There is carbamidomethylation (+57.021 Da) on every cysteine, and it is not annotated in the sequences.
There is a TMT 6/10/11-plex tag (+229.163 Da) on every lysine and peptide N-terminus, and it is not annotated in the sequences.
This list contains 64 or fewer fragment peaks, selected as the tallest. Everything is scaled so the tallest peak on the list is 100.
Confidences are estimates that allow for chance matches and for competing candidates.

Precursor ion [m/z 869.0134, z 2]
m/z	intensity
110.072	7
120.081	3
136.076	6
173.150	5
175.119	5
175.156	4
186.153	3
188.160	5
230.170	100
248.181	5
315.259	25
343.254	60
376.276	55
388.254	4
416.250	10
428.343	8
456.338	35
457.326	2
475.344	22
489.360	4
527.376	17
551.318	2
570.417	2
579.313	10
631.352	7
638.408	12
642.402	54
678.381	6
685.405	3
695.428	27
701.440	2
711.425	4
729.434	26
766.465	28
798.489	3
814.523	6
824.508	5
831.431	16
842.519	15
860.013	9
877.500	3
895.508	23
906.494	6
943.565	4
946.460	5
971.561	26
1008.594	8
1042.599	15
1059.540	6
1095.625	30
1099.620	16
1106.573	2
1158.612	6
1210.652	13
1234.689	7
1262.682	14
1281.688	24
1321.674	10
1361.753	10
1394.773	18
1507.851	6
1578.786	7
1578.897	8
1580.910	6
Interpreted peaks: y1 at 376.276, y2 at 475.344, y3 at 638.408, y4 at 695.428, y5 at 766.465, y6 at 895.508, y7 at 1008.594, y8 at 1095.625, y9 at 1210.652, y10 at 1281.688, y11 at 1394.773, b1 at 343.254, b2 at 456.338, b3 at 527.376, b4 at 642.402, b5 at 729.434, b6 at 842.519, b7 at 971.561, b8 at 1042.599, b9 at 1099.620, b10 at 1262.682, b11 at 1361.753, y6-18 at 877.500, b5-18 at 711.425, b6-18 at 824.508, a1 at 315.259, a2 at 428.343, a5 at 701.440, a6 at 814.523, a7 at 943.565, a10 at 1234.689, p-18^2+ at 860.013, imm Y at 136.076, tag ion at 230.170
Best candidate: IIADSIEAGYVK (50%) / LIADSIEAGYVK (50%)

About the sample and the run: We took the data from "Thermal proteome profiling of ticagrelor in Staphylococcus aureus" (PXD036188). Source organism: Staphylococcus aureus. The sample: tmt mix: ticagrelor doses and temperatures (2D thermal proteome profiling). Protease used: trypsin. MS/MS acquired on Q Exactive.